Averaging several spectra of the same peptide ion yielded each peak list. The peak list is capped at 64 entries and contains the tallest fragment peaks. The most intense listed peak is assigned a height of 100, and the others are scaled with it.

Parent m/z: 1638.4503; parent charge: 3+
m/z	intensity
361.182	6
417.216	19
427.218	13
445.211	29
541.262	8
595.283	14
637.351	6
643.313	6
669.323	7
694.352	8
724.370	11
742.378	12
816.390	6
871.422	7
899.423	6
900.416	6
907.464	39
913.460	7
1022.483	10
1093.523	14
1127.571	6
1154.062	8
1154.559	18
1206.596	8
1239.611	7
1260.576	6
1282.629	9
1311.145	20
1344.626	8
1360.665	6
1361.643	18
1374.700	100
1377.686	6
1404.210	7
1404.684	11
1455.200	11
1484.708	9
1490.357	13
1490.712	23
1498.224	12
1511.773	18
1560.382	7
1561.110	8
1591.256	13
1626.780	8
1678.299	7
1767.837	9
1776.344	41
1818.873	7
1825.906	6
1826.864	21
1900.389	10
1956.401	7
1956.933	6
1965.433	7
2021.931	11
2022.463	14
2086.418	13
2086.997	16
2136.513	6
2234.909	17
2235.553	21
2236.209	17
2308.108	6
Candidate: M(ox)SPLPTVEN(deam)QFTPTTAWSTSVGSGIGNFYSNLHPALADNVVYAADR [98%]
Backbone bonds with an ion: 26 of 45
Taxon: Escherichia coli
Fragment matches: y3 = 361.182 | y5 = 595.283 | y6 = 694.352 | y8 = 907.464 | y9 = 1022.483 | y10 = 1093.523 | y11 = 1206.596 | y13 = 1374.700 | y14 = 1511.773 | y17 = 1825.906 | y17²⁺ = 913.460 | y21²⁺ = 1154.062 | y24²⁺ = 1282.629 | y25²⁺ = 1311.145 | y26²⁺ = 1360.665 | y27²⁺ = 1404.210 | y29²⁺ = 1498.224 | y30²⁺ = 1591.256 | y31²⁺ = 1626.780 | y34²⁺ = 1776.344 | y35²⁺ = 1826.864 | y36²⁺ = 1900.389 | y38²⁺ = 2021.931 | b4 = 445.211 | b6 = 643.313 | b7 = 742.378 | b8 = 871.422 | b34²⁺ = 1818.873 | y34-NH3²⁺ = 1767.837 | b7-H2O = 724.370 | b12-H2O = 1344.626 | a4 = 417.216 | int(PTVE) = 427.218 | int(PLPTVE) = 637.351 | y21²⁺ 13C = 1154.559 | y38²⁺ 13C = 2022.463

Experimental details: The sample was obtained from Escherichia coli. Fragmentation type: HCD.